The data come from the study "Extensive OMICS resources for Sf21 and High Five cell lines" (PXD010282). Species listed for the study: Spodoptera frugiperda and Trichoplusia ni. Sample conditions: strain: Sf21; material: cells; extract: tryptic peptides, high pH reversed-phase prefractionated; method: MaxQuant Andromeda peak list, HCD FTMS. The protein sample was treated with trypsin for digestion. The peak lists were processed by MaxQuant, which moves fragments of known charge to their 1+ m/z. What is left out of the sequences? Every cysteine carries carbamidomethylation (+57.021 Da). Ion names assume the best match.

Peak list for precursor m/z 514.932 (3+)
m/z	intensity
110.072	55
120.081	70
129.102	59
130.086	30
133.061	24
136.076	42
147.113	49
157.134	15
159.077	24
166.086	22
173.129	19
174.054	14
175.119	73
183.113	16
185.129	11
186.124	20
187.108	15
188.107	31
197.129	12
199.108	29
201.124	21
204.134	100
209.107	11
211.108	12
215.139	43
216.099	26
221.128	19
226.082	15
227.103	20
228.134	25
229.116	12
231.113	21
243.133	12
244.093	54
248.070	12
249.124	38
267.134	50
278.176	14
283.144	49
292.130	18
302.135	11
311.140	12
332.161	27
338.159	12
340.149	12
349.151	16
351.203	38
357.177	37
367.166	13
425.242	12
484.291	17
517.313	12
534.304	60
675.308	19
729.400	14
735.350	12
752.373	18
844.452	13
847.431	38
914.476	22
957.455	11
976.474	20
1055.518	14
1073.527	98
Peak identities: imm. H = 110.07, imm. F = 120.08, y1-18 = 129.10, y1-17 = 130.09, y1 = 147.11, b2-17 = 211.11, b2 = 228.13, b3-17 = 340.15, b3 = 357.18, y4 = 484.29, y7 = 847.43, y8 = 976.47, y9-18 = 1055.52, y9 = 1073.53
Possible sequences:
#1 INEIPESFEHSLK [confident]
Mods: none | Molecular formula: C69H107N17O23 | Matched intensity: 30% | Cleavages seen: 7 of 12 | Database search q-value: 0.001 | Neutral mass: 1541.774 Da | Residues the ladder does not order: I1-N2, S7-E9, H10-L12